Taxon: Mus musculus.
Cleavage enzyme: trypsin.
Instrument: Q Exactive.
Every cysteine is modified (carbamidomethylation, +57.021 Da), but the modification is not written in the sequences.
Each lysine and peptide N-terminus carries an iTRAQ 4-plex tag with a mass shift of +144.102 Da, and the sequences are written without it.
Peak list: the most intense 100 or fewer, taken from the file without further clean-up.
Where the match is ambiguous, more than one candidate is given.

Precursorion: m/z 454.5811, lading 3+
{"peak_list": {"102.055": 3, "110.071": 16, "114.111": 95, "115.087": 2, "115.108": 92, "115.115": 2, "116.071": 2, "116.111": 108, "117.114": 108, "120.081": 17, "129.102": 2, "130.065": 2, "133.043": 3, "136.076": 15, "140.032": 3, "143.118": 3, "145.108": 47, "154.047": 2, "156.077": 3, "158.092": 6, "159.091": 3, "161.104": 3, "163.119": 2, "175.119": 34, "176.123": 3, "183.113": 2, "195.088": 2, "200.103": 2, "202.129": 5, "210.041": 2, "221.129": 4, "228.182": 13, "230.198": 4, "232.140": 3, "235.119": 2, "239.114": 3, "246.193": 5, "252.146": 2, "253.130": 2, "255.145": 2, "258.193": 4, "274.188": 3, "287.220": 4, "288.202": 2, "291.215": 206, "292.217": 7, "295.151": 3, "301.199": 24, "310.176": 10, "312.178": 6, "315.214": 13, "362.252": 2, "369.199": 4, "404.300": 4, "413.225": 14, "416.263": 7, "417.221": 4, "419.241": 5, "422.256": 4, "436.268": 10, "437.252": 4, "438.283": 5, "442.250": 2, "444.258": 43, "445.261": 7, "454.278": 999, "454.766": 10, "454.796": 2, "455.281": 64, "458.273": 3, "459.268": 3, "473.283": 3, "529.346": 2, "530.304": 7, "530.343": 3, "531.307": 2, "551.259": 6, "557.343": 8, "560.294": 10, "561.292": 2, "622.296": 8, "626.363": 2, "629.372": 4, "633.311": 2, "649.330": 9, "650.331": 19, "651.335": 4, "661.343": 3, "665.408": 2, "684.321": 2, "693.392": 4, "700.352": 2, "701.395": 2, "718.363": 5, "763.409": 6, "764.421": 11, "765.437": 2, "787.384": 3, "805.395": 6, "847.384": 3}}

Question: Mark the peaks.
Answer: y1 +R at 175.119; y2 +H at 312.178; y3 +T at 413.225; y4 +F at 560.294; y5 +T at 661.343; y6 +G at 718.363; y7 +S at 805.395; b1 +G at 202.129; b2 +L at 315.214; b3 +E at 444.258; b4 +I at 557.343; b6 +SG at 701.395; y1-NH3 at 158.092; y2-NH3 at 295.151; y6-H2O at 700.352; y7-H2O at 787.384; b5-H2O at 626.363; a2 at 287.220; a3 at 416.263; a4 at 529.346; Imm-E at 102.055; Imm-H at 110.071; Imm-F at 120.081; intact tag at 145.108; reporter at 114.111; reporter at 115.108; reporter at 115.115; reporter at 116.111; reporter at 117.114; y1 M+1 at 176.123; b3 M+1 at 445.261; y4 M+1 at 561.292

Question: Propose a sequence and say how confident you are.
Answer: GLEISGTFTHR
Confidence: very strong